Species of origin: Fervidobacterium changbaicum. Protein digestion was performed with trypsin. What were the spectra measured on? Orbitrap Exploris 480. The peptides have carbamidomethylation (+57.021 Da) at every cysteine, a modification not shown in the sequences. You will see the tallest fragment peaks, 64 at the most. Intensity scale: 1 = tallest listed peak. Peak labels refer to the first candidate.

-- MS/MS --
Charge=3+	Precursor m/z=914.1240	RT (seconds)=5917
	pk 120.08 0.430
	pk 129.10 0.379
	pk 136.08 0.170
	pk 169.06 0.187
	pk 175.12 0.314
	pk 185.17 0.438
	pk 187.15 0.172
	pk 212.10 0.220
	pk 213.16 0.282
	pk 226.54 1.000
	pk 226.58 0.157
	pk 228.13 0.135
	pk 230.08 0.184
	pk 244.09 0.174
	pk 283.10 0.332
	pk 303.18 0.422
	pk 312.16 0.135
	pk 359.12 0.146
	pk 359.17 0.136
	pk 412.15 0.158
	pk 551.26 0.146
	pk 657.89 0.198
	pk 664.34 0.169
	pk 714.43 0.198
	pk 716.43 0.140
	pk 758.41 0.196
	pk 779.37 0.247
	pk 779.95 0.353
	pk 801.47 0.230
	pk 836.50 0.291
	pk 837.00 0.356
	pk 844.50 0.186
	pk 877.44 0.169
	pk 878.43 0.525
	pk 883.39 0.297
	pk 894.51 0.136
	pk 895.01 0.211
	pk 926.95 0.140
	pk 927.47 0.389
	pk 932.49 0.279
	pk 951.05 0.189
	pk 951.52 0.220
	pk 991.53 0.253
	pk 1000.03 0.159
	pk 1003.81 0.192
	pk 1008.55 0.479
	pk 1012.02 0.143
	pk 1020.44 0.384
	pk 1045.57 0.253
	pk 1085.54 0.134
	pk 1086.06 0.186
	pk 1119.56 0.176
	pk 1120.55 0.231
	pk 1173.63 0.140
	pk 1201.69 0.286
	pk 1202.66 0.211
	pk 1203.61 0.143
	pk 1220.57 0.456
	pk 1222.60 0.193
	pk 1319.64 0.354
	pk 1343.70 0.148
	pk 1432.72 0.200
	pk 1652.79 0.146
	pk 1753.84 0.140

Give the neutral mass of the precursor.
Neutral mass: 2739.350 Da; formula: (m/z − 1.00728) × 3.

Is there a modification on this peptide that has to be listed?
No modifications to list.

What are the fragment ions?
120.08 F immonium, 136.08 Y immonium, 175.12 y1+, 185.17 a2+, 213.16 b2+, 303.18 y2+, 359.12 int. NDE, 551.26 y9-H2O++, 877.44 y15++, 883.39 y7+, 926.95 y16++, 1012.02 y18++, 1020.44 y8+, 1085.54 y19++, 1220.57 y10+, 1319.64 y11+, 1432.72 y12+, 1652.79 y14+, 1753.84 y15+

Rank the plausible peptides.
VLNDEFGIVTGYLVTVHSYTNDQR, probability 0.99

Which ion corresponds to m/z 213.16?
m/z 213.16 is due to b2+, that is, the first 2 residues (VL), charge 1+.

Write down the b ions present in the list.
b2.

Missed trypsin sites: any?
None present.

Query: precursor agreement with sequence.
m/z calculated: 914.1241. Resulting error: -0.1 ppm.